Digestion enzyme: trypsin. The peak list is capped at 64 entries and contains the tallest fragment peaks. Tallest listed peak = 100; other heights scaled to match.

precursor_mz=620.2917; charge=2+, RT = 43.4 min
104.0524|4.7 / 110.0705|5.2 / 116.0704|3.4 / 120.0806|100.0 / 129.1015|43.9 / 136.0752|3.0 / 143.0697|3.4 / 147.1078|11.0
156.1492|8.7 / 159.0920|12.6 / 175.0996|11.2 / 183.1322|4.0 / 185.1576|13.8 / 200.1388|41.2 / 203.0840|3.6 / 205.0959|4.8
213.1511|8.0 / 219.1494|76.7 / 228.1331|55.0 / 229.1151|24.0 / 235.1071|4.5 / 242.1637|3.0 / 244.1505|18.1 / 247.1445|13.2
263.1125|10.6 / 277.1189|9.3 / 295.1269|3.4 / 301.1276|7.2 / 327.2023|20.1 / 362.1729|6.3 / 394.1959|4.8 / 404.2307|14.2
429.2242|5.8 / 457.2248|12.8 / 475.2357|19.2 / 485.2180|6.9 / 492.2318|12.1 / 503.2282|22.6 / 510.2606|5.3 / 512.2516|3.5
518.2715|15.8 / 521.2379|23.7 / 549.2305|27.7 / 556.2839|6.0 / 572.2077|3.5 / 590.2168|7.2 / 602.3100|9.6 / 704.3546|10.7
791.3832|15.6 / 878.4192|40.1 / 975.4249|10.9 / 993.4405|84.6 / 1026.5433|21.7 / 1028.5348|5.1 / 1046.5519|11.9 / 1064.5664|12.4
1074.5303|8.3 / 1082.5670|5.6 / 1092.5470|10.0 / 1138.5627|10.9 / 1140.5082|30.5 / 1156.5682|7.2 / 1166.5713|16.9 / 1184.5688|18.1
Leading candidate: VFDSSWNWAK
ID confidence: firm
Other possibilities: none found
Modifications: none
Calculated mass: 1238.5720 Da
Peaks accounted for: imm(F) = 120.0806; y1-H2O = 129.1015; imm(W) = 159.0920; y2-H2O = 200.1388; a2 = 219.1494; b2 = 247.1445; int(WN) = 301.1276; b3 = 362.1729; y3 = 404.2307; y4 = 518.2715; y5 = 704.3546; y6 = 791.3832; y7 = 878.4192; y8-H2O = 975.4249; y8 = 993.4405; y9 = 1140.5082